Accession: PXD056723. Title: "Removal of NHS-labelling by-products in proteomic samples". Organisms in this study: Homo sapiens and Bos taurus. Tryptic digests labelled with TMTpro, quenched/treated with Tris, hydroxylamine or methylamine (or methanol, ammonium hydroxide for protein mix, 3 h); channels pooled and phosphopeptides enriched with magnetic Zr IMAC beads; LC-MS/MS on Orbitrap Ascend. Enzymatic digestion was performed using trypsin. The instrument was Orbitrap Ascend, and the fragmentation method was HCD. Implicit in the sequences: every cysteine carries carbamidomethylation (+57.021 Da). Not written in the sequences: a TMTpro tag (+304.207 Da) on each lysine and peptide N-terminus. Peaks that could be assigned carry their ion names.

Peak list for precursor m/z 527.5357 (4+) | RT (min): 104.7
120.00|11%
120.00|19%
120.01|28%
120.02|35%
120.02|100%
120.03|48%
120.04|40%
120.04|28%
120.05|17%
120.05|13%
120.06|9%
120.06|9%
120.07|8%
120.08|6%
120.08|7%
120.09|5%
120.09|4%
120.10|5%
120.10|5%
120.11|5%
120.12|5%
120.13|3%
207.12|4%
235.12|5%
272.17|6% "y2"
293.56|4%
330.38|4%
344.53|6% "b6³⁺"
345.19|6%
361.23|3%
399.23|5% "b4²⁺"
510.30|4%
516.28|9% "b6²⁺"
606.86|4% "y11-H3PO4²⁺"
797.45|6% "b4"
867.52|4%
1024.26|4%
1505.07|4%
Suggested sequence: HQQVPHILQGLLS[+79.9663]PR
Match probability: 60%
Measured neutral mass: 2106.114 Da